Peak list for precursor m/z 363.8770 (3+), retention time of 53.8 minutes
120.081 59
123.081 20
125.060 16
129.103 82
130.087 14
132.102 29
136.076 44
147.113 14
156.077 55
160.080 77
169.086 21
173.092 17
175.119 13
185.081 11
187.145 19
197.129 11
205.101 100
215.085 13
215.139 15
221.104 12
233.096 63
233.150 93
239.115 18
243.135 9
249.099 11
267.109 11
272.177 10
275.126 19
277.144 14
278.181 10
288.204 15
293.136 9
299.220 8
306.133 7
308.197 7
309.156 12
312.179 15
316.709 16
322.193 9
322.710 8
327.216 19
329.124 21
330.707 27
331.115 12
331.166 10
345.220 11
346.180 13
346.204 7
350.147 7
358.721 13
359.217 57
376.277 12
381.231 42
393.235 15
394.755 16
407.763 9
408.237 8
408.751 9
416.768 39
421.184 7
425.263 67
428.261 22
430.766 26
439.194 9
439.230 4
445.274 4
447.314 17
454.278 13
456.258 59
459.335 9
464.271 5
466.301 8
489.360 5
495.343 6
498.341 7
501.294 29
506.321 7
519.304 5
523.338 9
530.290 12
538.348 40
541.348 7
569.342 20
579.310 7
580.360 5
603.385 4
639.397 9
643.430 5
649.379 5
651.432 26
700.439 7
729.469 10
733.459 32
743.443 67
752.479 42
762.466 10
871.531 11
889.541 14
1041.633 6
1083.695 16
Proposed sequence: AEHTLLHRL (prob. 90%)
PTMs: none | Formula: C48H80N16O13 | Mass error: +0.1 ppm | Intensity explained: 14% | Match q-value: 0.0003 | Protein: 3'-5' exoribonuclease HELZ2 (HELZ2, Q9BYK8) | Position in protein: 959-967
Peaks accounted for: {"132.102": "y1", "173.092": "a2", "288.204": "y2", "408.237": "y3-NH3", "421.184": "b4-H2O", "425.263": "y3", "439.194": "b4", "445.274": "y7^2", "538.348": "y4", "651.432": "y5", "752.479": "y6", "871.531": "y7-H2O", "889.541": "y7"}

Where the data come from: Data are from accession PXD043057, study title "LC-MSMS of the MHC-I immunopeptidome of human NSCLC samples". Derived from Homo sapiens. Recorded for this sample: material: lung tumor tissue; clinical group: non-small cell lung carcinoma; extract: MHC class I immunoprecipitation (W6/32), eluted peptides. Take into account that no protease digestion was applied to these peptides. The measurements were made on orbitrap.